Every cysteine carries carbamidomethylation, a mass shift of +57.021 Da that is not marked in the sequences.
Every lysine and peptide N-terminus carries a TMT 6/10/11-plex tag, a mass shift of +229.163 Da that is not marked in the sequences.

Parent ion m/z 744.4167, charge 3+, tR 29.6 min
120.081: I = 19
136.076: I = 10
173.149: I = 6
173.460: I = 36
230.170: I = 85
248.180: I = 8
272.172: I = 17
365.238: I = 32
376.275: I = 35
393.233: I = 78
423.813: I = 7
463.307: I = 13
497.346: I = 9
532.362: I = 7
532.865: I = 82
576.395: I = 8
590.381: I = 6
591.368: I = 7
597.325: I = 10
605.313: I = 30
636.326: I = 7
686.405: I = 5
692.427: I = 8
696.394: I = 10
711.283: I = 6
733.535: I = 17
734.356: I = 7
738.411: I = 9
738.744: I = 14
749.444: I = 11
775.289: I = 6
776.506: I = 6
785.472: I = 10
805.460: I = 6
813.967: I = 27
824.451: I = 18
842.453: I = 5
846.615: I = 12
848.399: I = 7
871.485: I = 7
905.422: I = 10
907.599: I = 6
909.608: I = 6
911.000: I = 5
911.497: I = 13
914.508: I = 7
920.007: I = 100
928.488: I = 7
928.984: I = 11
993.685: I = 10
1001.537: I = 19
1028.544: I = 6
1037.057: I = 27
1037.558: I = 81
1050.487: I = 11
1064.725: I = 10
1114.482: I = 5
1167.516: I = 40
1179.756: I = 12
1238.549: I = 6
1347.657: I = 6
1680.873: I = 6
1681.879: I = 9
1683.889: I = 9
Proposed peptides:
1. YPDENGFDAFLKK	0.99
Mods: only the fixed ones
Bonds covered: 12 of 12
Source protein: Nardilysin (NRDC, O43847)
Protein's organism: Homo sapiens
What each peak is:
120.081: I = 19 Imm-F
136.076: I = 10 Imm-Y
173.149: I = 6 ?
173.460: I = 36 ?
230.170: I = 85 cleaved tag
248.180: I = 8 ?
272.172: I = 17 ?
365.238: I = 32 a(1)+
376.275: I = 35 y(1)+
393.233: I = 78 b(1)+
423.813: I = 7 y(3)++
463.307: I = 13 ?
497.346: I = 9 y(4)++
532.362: I = 7 ?
532.865: I = 82 y(5)++
576.395: I = 8 ?
590.381: I = 6 y(6)++
591.368: I = 7 ?
597.325: I = 10 ?
605.313: I = 30 b(3)+
636.326: I = 7 ?
686.405: I = 5 ?
692.427: I = 8 y(8)++
696.394: I = 10 ?
711.283: I = 6 ?
733.535: I = 17 y(2)+
734.356: I = 7 b(4)+
738.411: I = 9 p-H2O+++
738.744: I = 14 p-NH3+++
749.444: I = 11 y(9)++
775.289: I = 6 ?
776.506: I = 6 ?
785.472: I = 10 ?
805.460: I = 6 y(10)-NH3++
813.967: I = 27 y(10)++
824.451: I = 18 ?
842.453: I = 5 ?
846.615: I = 12 y(3)+
848.399: I = 7 b(5)+
871.485: I = 7 y(11)++
905.422: I = 10 b(6)+
907.599: I = 6 ?
909.608: I = 6 ?
911.000: I = 5 y(12)-H2O++
911.497: I = 13 y(12)-NH3++
914.508: I = 7 ?
920.007: I = 100 y(12)++
928.488: I = 7 b(12)++
928.984: I = 11 b(12)++ isotope
993.685: I = 10 y(4)+
1001.537: I = 19 ?
1028.544: I = 6 ?
1037.057: I = 27 ?
1037.558: I = 81 ?
1050.487: I = 11 ?
1064.725: I = 10 y(5)+
1114.482: I = 5 ?
1167.516: I = 40 b(8)+
1179.756: I = 12 y(6)+
1238.549: I = 6 b(9)+
1347.657: I = 6 ?
1680.873: I = 6 ?
1681.879: I = 9 ?
1683.889: I = 9 ?

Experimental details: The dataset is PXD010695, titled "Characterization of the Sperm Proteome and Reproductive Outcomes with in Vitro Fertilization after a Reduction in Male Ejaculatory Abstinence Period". The sample under study is from Homo sapiens. Sample conditions: material: sperm from semen; clinical group: normal. The protein sample was treated with trypsin for digestion. Instrument and fragmentation method: Orbitrap Fusion, HCD.